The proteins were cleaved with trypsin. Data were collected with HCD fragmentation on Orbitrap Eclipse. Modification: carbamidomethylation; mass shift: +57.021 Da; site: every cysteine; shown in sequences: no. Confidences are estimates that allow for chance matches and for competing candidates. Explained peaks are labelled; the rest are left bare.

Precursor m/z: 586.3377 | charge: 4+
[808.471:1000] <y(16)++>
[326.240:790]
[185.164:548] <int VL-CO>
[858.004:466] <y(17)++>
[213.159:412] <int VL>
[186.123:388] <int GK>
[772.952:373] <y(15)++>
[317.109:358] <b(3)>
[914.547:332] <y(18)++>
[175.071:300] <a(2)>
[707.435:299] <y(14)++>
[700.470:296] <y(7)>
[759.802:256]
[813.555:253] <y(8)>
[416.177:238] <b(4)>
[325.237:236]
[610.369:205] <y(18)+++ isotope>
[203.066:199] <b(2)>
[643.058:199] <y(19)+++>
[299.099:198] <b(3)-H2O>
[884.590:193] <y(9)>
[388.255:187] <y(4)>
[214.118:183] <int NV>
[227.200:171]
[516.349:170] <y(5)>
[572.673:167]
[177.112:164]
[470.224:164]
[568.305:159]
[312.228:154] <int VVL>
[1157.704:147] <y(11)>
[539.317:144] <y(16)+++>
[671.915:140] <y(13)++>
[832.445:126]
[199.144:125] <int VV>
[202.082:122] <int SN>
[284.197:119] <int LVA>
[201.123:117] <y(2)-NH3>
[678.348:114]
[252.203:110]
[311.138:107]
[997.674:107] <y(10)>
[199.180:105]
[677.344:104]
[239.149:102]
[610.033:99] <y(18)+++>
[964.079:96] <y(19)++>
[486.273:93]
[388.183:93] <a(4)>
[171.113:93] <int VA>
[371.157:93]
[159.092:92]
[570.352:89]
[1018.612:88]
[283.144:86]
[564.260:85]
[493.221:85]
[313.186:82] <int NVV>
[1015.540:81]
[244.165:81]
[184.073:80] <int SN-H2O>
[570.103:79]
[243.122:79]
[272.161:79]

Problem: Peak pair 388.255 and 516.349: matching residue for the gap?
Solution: The distance between the peaks is 128.094, which fits the residue mass of lysine (K), 128.095.

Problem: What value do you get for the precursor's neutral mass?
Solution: 2341.322 Da = 4 × (m/z − 1.00728).

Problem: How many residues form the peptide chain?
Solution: The peptide is 23 residues long.

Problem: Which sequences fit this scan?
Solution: DSNVVLVAMAGKCLALLAKGLAK (near certain)

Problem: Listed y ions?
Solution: y4, y5, y7, y8, y9, y10, y11, y13, y14, y15, y16, y17, y18 and y19.

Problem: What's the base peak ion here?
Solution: The peak at m/z 808.471 is y(16)++: the last 16 residues (AMAGKCLALLAKGLAK), charge 2+.

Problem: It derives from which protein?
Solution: Protein mini spindles (msps, Q9VEZ3), residues 331 to 353; it is shared, with other genes numbering 1.